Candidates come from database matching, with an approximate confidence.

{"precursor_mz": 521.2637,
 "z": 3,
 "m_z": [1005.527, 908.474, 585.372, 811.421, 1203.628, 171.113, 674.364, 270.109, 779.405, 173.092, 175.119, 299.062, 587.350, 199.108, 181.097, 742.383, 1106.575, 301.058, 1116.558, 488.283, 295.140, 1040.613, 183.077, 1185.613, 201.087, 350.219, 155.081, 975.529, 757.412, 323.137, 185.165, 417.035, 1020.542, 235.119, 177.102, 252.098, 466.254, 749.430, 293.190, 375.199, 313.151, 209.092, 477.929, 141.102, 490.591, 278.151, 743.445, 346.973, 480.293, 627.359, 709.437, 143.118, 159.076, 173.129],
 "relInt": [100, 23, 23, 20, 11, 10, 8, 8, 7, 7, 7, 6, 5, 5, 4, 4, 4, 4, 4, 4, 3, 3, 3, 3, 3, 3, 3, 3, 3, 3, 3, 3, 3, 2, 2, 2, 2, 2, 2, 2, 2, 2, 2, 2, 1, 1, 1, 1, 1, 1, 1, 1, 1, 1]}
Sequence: EASAPTPPHWLAER
Confidence: 0.99
Other contenders: none in contention
Mass error: +0.5 ppm; Share of listed intensity explained: 67%; Source protein: Threonine--tRNA ligase, mitochondrial (Tars2, Q3UQ84); Observed mass: 1560.769 Da; Stretches of unproven order: E1-A2, S3-A4, A12-E13
Fragment matches: int. AS = 159.076; int. PT-CO = 171.113; a(2) = 173.092; y(1) = 175.119; int. PT-H2O = 181.097; b(2)-H2O = 183.077; int. PT = 199.108; b(2) = 201.087; int. PH = 235.119; b(3)-H2O = 270.109; y(3) = 375.199; y(4) = 488.283; y(5) = 674.364; y(6) = 811.421; y(7) = 908.474; y(8) = 1005.527; y(9) = 1106.575; y(10)-H2O = 1185.613; y(10) = 1203.628

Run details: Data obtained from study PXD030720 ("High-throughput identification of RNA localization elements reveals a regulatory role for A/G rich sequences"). The material is from Mus musculus. Conditions of this sample: material: RNA pull-down eluate from differentiated neuronal cell lysate; extract: desthiobiotinylated RNA affinity purification. Peptides were generated by digestion with trypsin. The mass spectrometer was Q Exactive HF. Multiply charged fragments may be listed at their singly charged m/z, since the data were charge-deconvoluted.